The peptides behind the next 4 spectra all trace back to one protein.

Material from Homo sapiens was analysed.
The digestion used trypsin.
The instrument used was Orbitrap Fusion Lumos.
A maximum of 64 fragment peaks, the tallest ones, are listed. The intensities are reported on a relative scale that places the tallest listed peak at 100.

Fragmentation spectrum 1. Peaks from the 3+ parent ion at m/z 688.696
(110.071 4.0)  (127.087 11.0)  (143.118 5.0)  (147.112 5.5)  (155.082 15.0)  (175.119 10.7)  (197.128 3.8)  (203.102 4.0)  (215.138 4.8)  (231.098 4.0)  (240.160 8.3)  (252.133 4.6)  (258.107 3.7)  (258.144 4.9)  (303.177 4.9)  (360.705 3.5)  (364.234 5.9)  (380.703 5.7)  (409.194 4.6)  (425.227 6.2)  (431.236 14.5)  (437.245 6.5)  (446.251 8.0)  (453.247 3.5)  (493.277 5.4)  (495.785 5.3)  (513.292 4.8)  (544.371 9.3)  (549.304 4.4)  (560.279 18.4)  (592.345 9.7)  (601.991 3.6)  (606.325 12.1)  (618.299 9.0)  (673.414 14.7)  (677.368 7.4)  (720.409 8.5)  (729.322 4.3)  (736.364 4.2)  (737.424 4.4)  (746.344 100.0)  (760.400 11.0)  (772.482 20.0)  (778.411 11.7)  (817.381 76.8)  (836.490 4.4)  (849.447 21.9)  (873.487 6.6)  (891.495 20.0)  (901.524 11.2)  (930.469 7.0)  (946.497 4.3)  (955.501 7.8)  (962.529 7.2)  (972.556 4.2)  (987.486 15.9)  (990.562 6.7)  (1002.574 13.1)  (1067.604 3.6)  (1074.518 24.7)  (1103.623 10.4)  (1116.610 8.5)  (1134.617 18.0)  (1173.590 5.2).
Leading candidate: GPPPSGIATLVSGIAGEEQQR
Estimated probability: 0.99
Alternatives: none
Annotation:
* 746.344 = y(6)+
* 817.381 = y(7)+
* 1074.518 = y(10)+
* 849.447 = y(17)-H2O++
* 891.495 = b(10)+
* 560.279 = y(4)+
* 1134.617 = b(13)+
* 987.486 = y(9)+
* 155.082 = b(2)+
* 431.236 = y(3)+
* 606.325 = b(7)+
* 778.411 = b(9)+
* 127.087 = a(2)+
* 760.400 = b(9)-H2O+
* 175.119 = y(1)+
* 1116.610 = b(13)-H2O+
* 955.501 = y(19)++
* 677.368 = b(8)+
* 930.469 = y(8)+
* 990.562 = b(11)+
* 873.487 = b(10)-H2O+
* 1173.590 = y(11)+
* 303.177 = y(2)+
* 258.144 = internal SGI
* 215.138 = internal TL
* 252.133 = b(3)+
* 409.194 = y(7)++
* 549.304 = internal PPPSGI
* 729.322 = y(6)-NH3+
* 946.497 = y(19)-H2O++
* 972.556 = b(11)-H2O+
* 197.128 = internal TL-H2O
* 258.107 = internal EQ

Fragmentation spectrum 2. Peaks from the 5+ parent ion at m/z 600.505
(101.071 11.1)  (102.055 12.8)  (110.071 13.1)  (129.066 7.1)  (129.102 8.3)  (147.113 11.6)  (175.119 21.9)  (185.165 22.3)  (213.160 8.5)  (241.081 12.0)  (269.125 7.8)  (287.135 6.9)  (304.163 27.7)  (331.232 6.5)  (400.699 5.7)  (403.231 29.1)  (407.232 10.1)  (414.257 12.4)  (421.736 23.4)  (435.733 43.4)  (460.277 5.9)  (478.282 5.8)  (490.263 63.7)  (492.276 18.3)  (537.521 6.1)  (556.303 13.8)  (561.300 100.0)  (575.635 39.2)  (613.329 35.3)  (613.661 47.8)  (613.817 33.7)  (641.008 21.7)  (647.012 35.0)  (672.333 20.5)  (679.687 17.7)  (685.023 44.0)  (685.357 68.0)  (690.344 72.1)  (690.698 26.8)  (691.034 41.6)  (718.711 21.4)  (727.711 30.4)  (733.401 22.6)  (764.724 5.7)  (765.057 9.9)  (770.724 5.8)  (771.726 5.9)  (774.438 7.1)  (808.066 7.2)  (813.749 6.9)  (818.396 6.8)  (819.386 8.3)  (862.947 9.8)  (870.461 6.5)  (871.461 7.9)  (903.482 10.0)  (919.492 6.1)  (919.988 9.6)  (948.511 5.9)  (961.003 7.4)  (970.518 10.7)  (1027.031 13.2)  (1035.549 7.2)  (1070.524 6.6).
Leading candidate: YRQLTAHLQDVNRELTNQQEASVER
Estimated probability: 0.99
Alternatives: none
Annotation:
* 561.300 = y(5)+
* 690.344 = y(6)+
* 685.357 = b(17)+++ iso1
* 490.263 = y(4)+
* 613.661 = b(15)+++ iso1
* 685.023 = b(17)+++
* 435.733 = b(7)++
* 575.635 = b(14)+++
* 613.329 = b(15)+++
* 647.012 = b(16)+++
* 613.817 = b(10)++
* 727.711 = b(18)+++
* 403.231 = y(3)+
* 304.163 = y(2)+
* 733.401 = b(6)+
* 175.119 = y(1)+
* 672.333 = y(6)-H2O+
* 492.276 = b(8)++
* 556.303 = b(9)++
* 1027.031 = b(17)++
* 110.071 = H immonium
* 102.055 = E immonium
* 101.071 = Q immonium
* 862.947 = b(14)++
* 919.988 = b(15)++ iso1
* 961.003 = b(16)-H2O++
* 287.135 = y(2)-NH3+
* 818.396 = y(7)+
* 870.461 = b(7)+
* 919.492 = b(15)++
* 400.699 = y(7)-H2O++

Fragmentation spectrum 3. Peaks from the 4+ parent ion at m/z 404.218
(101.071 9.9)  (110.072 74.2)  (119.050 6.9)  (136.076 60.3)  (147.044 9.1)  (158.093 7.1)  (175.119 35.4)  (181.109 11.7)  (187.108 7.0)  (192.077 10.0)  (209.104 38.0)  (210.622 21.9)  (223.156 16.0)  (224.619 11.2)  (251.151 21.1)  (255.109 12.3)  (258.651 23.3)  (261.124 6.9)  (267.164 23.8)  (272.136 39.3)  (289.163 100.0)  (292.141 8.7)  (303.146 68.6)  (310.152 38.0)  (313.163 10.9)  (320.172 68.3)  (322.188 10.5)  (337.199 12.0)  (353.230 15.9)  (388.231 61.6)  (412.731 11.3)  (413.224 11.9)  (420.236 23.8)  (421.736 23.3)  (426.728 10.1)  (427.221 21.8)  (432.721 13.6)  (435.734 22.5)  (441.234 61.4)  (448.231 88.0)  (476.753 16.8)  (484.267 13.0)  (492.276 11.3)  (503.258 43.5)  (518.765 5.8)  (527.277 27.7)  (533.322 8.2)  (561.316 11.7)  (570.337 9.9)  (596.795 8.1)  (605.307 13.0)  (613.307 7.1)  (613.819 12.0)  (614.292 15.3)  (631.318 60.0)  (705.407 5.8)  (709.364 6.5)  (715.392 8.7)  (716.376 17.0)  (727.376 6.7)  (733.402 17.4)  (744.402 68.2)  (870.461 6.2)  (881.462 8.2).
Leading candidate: YRQLTAHLQDVNR
Estimated probability: 0.99
Alternatives: none
Annotation:
* 289.163 = y(2)+
* 448.231 = b(3)+
* 110.072 = H immonium
* 303.146 = b(2)-NH3+
* 320.172 = b(2)+
* 744.402 = y(6)+
* 388.231 = y(3)+
* 441.234 = y(7)++
* 136.076 = Y immonium
* 631.318 = y(5)+
* 503.258 = y(4)+
* 272.136 = y(2)-NH3+
* 209.104 = internal AH
* 310.152 = internal TAH
* 175.119 = y(1)+
* 527.277 = y(9)++
* 420.236 = a(3)+
* 435.734 = b(7)++
* 427.221 = b(7)-NH3++
* 251.151 = internal HL
* 733.402 = b(6)+
* 716.376 = b(6)-NH3+
* 476.753 = y(8)++
* 223.156 = internal HL-CO
* 614.292 = y(5)-NH3+
* 432.721 = y(7)-NH3++
* 605.307 = b(10)-NH3++
* 484.267 = y(12)+++
* 613.819 = b(10)++
* 181.109 = internal AH-CO
* 561.316 = b(4)+
* 492.276 = b(8)++
* 224.619 = b(3)++
* 322.188 = internal AHL
* 426.728 = b(7)-H2O++
* 101.071 = Q immonium
* 292.141 = internal TAH-H2O
* 715.392 = b(6)-H2O+
* 533.322 = a(4)+
* 881.462 = y(7)+
* 613.307 = y(5)-H2O+
* 158.093 = y(1)-NH3+
* 727.376 = y(6)-NH3+
* 870.461 = b(7)+
* 518.765 = y(9)-NH3++
* 705.407 = a(6)+

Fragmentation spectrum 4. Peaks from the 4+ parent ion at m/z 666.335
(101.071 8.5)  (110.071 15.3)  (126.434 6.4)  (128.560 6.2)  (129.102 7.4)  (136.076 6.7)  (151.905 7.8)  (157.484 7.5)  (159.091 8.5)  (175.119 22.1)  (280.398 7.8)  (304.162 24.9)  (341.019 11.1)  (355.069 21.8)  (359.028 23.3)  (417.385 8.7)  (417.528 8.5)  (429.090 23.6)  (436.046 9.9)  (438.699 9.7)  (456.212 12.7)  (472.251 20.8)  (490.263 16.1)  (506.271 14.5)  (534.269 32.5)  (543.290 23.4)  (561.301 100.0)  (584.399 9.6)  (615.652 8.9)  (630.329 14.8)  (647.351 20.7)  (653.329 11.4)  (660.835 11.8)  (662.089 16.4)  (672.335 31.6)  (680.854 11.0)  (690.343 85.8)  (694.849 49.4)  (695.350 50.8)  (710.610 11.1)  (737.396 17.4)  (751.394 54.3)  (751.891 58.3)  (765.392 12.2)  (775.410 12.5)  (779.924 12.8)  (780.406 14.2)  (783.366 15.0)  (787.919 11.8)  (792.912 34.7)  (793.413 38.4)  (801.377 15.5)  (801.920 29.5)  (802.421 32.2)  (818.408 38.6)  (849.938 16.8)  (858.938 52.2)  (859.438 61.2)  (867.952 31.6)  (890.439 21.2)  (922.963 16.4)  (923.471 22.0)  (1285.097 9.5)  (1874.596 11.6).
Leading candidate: (pyro)-QLTAHLQDVNRELTNQQEASVER
Estimated probability: 0.99
Alternatives: none
Annotation:
* 561.301 = y(5)+
* 690.343 = y(6)+
* 859.438 = b(15)++ iso1
* 751.891 = b(13)++ iso1
* 751.394 = b(13)++
* 858.938 = b(15)++
* 695.350 = b(12)++ iso1
* 694.849 = b(12)++
* 818.408 = y(7)+
* 793.413 = b(14)-NH3++
* 792.912 = b(14)-H2O++
* 534.269 = b(5)+
* 802.421 = b(14)++ iso1
* 672.335 = y(6)-H2O+
* 801.920 = b(14)++
* 304.162 = y(2)+
* 543.290 = y(5)-H2O+
* 175.119 = y(1)+
* 923.471 = b(16)++ iso1
* 890.439 = b(8)+
* 472.251 = y(4)-H2O+
* 647.351 = b(6)+
* 849.938 = b(15)-H2O++
* 922.963 = b(16)++
* 490.263 = y(4)+
* 801.377 = y(7)-NH3+
* 110.071 = H immonium
* 630.329 = b(11)++
* 506.271 = a(5)+
* 775.410 = b(7)+
* 615.652 = b(16)+++
* 101.071 = Q immonium

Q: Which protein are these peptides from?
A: Dynactin subunit 1 (DCTN1, Q14203).

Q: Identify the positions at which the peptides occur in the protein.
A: YRQLTAHLQDVNR (520-532), YRQLTAHLQDVNRELTNQQEASVER (520-544), QLTAHLQDVNRELTNQQEASVER (522-544), GPPPSGIATLVSGIAGEEQQR (1050-1070).

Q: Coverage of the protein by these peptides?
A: The coverage comes to 46 of 1278 residues, or 4%.